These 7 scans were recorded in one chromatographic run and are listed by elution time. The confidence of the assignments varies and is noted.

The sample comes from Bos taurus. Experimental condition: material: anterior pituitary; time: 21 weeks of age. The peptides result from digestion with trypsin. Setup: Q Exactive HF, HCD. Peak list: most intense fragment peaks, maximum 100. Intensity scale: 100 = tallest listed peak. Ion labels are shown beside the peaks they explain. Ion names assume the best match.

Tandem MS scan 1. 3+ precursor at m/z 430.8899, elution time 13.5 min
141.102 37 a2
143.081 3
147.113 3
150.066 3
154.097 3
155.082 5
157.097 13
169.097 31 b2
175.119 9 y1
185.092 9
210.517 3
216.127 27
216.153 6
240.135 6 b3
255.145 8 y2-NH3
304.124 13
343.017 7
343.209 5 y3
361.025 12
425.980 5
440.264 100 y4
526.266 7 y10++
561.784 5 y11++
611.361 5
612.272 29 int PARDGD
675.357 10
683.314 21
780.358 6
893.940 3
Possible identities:
* APAPARDGDPAPR (confidence 90%)

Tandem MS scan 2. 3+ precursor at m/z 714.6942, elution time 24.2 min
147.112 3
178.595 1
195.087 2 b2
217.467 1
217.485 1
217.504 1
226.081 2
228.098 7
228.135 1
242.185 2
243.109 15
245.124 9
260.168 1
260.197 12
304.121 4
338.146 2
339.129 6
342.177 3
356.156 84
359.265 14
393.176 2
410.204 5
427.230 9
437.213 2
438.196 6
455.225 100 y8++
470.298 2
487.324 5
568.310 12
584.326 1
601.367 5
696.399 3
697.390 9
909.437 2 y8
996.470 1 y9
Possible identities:
* GHLSRPEAQGLSPYTTSANR (confidence 60%)

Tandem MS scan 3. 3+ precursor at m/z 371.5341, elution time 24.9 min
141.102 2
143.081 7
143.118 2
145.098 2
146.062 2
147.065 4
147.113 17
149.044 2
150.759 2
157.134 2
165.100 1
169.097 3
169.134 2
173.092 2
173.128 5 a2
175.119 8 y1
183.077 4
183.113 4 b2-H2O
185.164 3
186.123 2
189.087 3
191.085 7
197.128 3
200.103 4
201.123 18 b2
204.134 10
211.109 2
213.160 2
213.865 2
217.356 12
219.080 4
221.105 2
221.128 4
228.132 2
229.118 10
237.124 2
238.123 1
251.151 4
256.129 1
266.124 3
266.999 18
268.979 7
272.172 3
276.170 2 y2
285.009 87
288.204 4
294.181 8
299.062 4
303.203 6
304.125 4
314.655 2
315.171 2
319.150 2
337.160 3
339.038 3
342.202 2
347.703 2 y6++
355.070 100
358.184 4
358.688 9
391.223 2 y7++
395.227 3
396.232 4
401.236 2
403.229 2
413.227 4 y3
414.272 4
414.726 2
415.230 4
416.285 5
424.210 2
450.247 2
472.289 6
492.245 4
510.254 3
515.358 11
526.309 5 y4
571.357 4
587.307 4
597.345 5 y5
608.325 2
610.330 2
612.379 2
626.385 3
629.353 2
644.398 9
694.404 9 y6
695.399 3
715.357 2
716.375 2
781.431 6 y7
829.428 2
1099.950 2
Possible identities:
* ISMSPALHTR (confidence 90%)

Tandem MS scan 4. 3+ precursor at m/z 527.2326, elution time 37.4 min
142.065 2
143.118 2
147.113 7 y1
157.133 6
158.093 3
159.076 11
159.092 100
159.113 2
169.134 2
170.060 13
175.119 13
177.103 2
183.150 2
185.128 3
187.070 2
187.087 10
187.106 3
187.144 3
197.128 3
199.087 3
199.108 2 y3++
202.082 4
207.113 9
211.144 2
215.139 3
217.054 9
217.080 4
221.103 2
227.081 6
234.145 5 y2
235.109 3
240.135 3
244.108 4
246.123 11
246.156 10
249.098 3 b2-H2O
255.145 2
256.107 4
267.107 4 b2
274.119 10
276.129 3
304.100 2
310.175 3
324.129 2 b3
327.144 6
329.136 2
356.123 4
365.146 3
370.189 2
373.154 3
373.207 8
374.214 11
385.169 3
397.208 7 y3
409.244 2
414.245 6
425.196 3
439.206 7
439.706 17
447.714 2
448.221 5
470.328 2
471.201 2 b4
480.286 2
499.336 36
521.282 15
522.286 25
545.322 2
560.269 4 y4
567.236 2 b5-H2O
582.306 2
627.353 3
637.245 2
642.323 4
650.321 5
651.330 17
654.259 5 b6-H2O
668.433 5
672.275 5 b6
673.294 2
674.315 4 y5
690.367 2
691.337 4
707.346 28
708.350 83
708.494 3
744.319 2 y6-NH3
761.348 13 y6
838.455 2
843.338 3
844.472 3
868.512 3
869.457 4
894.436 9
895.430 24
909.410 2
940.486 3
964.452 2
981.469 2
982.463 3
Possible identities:
* EHGFNSFSNYYSK (confidence 90%)

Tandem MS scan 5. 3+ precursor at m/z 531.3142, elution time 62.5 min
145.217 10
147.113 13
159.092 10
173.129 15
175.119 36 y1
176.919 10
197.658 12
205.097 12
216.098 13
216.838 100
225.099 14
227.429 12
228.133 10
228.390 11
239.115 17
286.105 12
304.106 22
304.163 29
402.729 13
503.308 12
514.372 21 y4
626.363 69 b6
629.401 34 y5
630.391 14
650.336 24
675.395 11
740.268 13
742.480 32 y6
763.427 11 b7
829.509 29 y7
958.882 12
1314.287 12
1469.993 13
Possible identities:
* RLLAGDHSIDLLLR (confidence 90%)

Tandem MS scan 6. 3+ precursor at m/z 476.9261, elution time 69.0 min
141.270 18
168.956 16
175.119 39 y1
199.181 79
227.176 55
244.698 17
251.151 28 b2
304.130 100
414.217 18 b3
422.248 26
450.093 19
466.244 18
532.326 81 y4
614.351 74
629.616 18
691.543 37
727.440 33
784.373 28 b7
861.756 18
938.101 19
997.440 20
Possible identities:
* LHYSPGELPFLR (confidence 90%)

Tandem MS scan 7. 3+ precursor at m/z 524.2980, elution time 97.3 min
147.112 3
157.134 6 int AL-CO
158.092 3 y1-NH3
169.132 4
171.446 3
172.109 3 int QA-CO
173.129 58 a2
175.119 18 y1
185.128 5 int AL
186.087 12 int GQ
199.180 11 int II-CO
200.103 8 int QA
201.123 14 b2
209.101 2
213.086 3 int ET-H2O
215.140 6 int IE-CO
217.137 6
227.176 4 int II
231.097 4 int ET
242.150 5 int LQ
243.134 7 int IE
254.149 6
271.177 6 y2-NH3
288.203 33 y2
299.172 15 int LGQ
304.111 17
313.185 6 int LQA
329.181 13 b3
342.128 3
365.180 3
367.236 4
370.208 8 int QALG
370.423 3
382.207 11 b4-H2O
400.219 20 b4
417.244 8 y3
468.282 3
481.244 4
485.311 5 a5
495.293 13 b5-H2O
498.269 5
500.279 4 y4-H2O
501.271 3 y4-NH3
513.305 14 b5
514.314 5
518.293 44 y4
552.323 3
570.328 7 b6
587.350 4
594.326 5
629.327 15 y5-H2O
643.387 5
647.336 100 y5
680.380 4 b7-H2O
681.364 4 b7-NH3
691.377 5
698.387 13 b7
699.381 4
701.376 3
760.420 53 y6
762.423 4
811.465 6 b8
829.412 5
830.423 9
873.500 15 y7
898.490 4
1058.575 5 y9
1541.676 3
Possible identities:
* SLQALGQIIETELR (confidence 99%)